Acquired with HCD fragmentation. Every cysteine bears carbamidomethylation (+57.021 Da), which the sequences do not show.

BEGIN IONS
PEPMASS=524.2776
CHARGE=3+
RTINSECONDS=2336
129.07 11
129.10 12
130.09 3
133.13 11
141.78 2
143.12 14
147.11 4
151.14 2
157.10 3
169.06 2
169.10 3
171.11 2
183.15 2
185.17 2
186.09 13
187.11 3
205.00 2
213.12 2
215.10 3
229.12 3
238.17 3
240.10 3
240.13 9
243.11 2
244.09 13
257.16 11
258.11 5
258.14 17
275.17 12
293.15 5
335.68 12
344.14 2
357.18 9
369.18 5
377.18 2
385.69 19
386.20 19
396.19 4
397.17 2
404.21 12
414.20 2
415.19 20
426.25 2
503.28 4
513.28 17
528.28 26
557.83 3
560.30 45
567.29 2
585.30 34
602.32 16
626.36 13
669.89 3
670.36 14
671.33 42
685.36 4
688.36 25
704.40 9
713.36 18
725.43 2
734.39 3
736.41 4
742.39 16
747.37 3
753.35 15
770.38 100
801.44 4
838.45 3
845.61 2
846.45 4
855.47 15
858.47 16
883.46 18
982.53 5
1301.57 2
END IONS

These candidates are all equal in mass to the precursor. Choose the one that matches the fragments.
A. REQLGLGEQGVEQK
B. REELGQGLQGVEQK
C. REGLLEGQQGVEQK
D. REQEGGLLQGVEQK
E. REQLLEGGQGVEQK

B, peptide REELGQGLQGVEQK. Matched b and y fragment ions: 7 for A, 17 for B, 7 for C, 10 for D and 7 for E.

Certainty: very high, 99%
Fragment ions:
- y1, 147.11
- y2, 275.17
- y3, 404.21
- y4, 503.28
- y5, 560.30
- y6, 688.36
- y7, 801.44
- y8, 858.47
- b3, 415.19
- b4, 528.28
- b5, 585.30
- b5^2+, 293.15
- b6, 713.36
- b6^2+, 357.18
- b7, 770.38
- b7^2+, 385.69
- b8, 883.46
- y1-18, 129.10
- y1-17, 130.09
- y2-18, 257.16
- y2-17, 258.14
- y3-18, 386.20
- y6-18, 670.36
- y6-17, 671.33
- y6-18^2+, 335.68
- b5-18, 567.29
- b7-17, 753.35
- a6, 685.36
- a7, 742.39
- a8, 855.47
- internal-LG-28, 143.12
- internal-GV, 157.10
- internal-LG, 171.11
- internal-GQ, 186.09
- internal-VE, 229.12
- internal-EQ-18, 240.10
- internal-GQG, 243.11
- internal-EQ, 258.11
- internal-QGVE, 414.20